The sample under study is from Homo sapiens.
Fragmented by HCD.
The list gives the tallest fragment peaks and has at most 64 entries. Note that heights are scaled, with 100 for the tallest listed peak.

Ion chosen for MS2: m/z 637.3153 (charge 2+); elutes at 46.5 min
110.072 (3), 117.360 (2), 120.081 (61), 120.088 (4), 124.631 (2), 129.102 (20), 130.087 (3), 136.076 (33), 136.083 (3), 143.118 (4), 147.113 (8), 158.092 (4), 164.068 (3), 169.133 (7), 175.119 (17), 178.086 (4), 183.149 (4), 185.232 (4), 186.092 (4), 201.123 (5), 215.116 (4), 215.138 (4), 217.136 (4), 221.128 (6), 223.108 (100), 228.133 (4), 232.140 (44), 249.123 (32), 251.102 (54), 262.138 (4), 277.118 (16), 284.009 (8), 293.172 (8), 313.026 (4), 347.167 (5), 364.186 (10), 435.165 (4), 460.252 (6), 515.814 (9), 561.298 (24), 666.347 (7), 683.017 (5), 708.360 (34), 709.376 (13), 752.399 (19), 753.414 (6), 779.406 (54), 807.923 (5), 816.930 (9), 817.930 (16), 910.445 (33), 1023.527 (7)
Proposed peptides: {"SYIMAFTLDGR": 0.99}
PTMs: none
Theoretical neutral mass: 1272.6173 Da
Precursor error: -1.0 ppm
Share of listed intensity explained: 71%
Neutral mass: 1272.616 Da
Order not shown by the fragments: S1-Y2
What each peak is: 120.081 imm F; 136.076 imm Y; 158.092 y1-NH3; 175.119 y1; 215.116 y2-NH3; 215.138 internal TL; 221.128 internal FT-CO; 223.108 a2; 232.140 y2; 249.123 internal FT; 251.102 b2; 347.167 y3; 364.186 b3; 460.252 y4; 561.298 y5; 708.360 y6; 779.406 y7; 910.445 y8; 1023.527 y9